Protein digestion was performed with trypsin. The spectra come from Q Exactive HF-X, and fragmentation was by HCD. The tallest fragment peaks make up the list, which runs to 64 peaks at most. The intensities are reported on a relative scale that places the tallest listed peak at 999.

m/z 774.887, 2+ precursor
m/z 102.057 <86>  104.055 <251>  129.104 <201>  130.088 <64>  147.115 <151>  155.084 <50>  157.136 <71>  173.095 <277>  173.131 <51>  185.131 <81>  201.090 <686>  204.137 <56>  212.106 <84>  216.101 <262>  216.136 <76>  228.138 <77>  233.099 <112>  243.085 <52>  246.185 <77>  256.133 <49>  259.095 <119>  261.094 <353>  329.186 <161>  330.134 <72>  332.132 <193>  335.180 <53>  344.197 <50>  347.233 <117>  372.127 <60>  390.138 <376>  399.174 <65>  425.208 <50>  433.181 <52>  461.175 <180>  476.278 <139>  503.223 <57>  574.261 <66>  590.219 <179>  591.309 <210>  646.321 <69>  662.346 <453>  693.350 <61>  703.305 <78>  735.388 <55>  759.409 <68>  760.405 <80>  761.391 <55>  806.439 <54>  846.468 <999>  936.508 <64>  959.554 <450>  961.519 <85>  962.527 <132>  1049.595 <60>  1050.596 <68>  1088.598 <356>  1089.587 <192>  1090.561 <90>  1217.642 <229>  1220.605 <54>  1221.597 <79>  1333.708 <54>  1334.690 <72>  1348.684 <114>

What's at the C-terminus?
Residue: lysine (K).

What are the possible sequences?
1. AEMEEIALADETVK, near certain, 99%

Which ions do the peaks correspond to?
immonium E = 102.057, immonium M = 104.055, y1-H2O+ = 129.104, y1-NH3+ = 130.088, y1+ = 147.115, int IA-CO = 157.136, a2+ = 173.095, int IA = 185.131, b2+ = 201.090, int EM-CO = 233.099, int EM-H2O = 243.085, y2+ = 246.185, int EE = 259.095, int EM = 261.094, b3+ = 332.132, y3+ = 347.233, int EME-H2O = 372.127, int EME = 390.138, a4+ = 433.181, b4+ = 461.175, y4+ = 476.278, int MEEI = 503.223, b5+ = 590.219, y5+ = 591.309, y6+ = 662.346, b6+ = 703.305, y8+ = 846.468, y9+ = 959.554, y10+ = 1088.598, y11+ = 1217.642, y12+ = 1348.684

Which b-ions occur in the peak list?
b2, b3, b4, b5 and b6.

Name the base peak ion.
The ion y8+ gives the peak at m/z 846.468; it corresponds to the last 8 residues (ALADETVK), charge 1+.

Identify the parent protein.
Leucine--tRNA ligase (leuS, A0AAW8RHJ0, Carnobacterium divergens), residues 767 to 780.

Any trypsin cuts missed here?
No.